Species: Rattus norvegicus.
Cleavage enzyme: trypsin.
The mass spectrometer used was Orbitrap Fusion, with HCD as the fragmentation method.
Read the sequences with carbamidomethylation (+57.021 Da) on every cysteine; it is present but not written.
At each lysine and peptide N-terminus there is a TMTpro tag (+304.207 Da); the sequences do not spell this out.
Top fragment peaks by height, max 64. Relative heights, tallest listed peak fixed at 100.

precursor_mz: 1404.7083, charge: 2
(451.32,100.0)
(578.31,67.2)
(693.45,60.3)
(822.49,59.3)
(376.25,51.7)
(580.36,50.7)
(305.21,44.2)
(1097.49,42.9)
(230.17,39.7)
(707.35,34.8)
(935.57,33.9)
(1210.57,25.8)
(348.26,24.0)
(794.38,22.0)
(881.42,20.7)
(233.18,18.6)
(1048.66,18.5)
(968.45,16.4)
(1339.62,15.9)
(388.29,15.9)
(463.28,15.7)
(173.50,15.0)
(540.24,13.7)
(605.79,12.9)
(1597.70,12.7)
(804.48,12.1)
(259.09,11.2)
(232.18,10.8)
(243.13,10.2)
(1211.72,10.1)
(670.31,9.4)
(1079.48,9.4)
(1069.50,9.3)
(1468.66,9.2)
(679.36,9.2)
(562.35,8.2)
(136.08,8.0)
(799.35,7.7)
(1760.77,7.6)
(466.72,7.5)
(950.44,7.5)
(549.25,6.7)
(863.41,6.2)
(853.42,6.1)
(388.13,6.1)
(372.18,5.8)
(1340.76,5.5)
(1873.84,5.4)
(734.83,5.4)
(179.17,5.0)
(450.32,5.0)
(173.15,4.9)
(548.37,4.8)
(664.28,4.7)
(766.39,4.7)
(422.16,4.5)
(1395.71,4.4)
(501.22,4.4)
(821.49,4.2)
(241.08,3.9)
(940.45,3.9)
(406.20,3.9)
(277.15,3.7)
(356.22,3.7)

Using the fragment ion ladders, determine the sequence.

The precursor at m/z 1404.7083 with charge 2+ has a neutral mass of 2807.402 Da.

The y series goes from the C-terminus, and its starting value is water plus a proton (19.018):
y1 451.32: +432.30 = K(+304.21)
y2 580.36: +129.04 = E
y3 693.45: +113.09 = L/I
y4 822.49: +129.04 = E
y5 935.57: +113.08 = L/I
y6 1048.66: +113.09 = L/I
y7 1211.72: +163.06 = Y
y8 1340.76: +129.04 = E
The gap from the last y ion to the whole peptide (MH+) is 1467.65, which corresponds to an unread stretch

b ions read from the N-terminal end; the starting point is a proton (1.007):
b1 376.25: +375.24 = A with the terminal +304.21
b2 463.28: +87.03 = S
b3 578.31: +115.03 = D
b4 707.35: +129.04 = E
b5 794.38: +87.03 = S
b6 881.42: +87.04 = S
b7 968.45: +87.03 = S
b8 1097.49: +129.04 = E
b9 1210.57: +113.08 = L/I
b10 1339.62: +129.05 = E
b11 1468.66: +129.04 = E
b12 1597.70: +129.04 = E
b13 1760.77: +163.07 = Y
b14 1873.84: +113.07 = L/I

Match: ASDESSSELEEEYLIELEK, calculated mass 2807.410 Da. The masses do not tell L from I, so that choice is not read from the ladders.

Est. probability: 0.99
Peaks accounted for: [(451.32, "y1 +K"), (580.36, "y2 +E"), (693.45, "y3 +L"), (822.49, "y4 +E"), (935.57, "y5 +I"), (1048.66, "y6 +L"), (1211.72, "y7 +Y"), (1340.76, "y8 +E"), (376.25, "b1 +A"), (463.28, "b2 +S"), (578.31, "b3 +D"), (707.35, "b4 +E"), (794.38, "b5 +S"), (881.42, "b6 +S"), (968.45, "b7 +S"), (1097.49, "b8 +E"), (1210.57, "b9 +L"), (1339.62, "b10 +E"), (1468.66, "b11 +E"), (1597.70, "b12 +E"), (1760.77, "b13 +Y"), (1873.84, "b14 +L"), (562.35, "y2-H2O"), (804.48, "y4-H2O"), (863.41, "b6-H2O"), (950.44, "b7-H2O"), (1079.48, "b8-H2O"), (348.26, "a1"), (679.36, "a4"), (766.39, "a5"), (853.42, "a6"), (940.45, "a7"), (1069.50, "a8"), (1395.71, "precursor-H2O++"), (241.08, "int(EE-H2O)"), (243.13, "int(EL)"), (259.09, "int(EE)"), (277.15, "int(YL)"), (356.22, "int(LIE)"), (372.18, "int(ELE)"), (388.13, "int(EEE)"), (406.20, "int(EYL)"), (422.16, "int(EEY)"), (501.22, "int(ELEE)"), (136.08, "immonium Y"), (305.21, "intact tag")]